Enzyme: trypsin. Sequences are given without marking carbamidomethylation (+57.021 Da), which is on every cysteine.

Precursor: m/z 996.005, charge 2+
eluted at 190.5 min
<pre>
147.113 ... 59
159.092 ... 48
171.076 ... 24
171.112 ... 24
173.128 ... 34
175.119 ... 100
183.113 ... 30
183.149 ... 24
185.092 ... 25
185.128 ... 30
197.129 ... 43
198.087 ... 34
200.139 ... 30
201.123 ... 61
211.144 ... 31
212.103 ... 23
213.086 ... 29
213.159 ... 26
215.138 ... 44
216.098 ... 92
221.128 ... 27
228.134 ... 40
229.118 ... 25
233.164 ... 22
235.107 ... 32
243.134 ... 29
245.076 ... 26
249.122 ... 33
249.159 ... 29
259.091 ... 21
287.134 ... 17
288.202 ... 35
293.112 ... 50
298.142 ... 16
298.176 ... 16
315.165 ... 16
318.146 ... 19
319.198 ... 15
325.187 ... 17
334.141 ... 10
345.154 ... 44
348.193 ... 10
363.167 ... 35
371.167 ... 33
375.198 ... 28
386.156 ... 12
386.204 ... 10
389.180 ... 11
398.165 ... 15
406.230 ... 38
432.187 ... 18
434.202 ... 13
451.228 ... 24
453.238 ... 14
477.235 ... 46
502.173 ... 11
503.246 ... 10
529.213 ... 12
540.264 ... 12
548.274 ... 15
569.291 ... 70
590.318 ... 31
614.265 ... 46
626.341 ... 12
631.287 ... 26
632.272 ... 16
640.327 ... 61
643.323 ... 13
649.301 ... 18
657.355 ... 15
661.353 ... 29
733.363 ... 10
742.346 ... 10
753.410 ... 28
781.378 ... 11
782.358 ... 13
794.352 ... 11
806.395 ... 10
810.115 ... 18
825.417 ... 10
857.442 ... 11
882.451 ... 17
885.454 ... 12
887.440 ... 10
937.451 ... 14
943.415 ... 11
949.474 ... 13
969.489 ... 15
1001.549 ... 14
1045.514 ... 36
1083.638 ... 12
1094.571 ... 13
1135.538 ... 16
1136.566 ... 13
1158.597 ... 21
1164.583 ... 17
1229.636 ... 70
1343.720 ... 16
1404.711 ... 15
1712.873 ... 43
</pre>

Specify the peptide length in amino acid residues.
A total of 18 residues.

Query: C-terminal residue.
Lysine [K].

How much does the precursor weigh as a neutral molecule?
Multiplying (m/z − 1.00728) by 2 gives a neutral mass of 1989.995 Da.

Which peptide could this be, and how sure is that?
NTFSQAIALYELAYSTAK [confident]

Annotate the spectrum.
216.098 [b2] | 569.291 [y5] | 1229.636 [y11] | 640.327 [y6] | 201.123 [y2-NH3] | 147.113 [y1] | 477.235 [int(ALYE)] | 345.154 [b3-H2O] | 406.230 [y4] | 1045.514 [y9] | 363.167 [b3] | 198.087 [b2-H2O] | 200.139 [y2-H2O] | 753.410 [y7] | 631.287 [b6-H2O] | 1158.597 [y10] | 649.301 [b6] | 432.187 [b4-H2O] | 287.134 [int(SQA)] | 882.451 [y8] | 632.272 [b6-NH3] | 1404.711 [b13-H2O] | 319.198 [y3] | 434.202 [int(FSQA)] | 348.193 [int(ALY)]

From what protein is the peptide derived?
Putative sj-Ts4 protein (A0A3Q0KCB2), residues 175 to 192; the same sequence is also encoded elsewhere (other genes: 1).

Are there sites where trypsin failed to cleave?
No missed sites.

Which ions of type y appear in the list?
y1, y3, y4, y5, y6, y7, y8, y9, y10 and y11.

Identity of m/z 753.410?
The ion y7 gives the peak at m/z 753.410; it corresponds to the last 7 residues (LAYSTAK), charge 1+.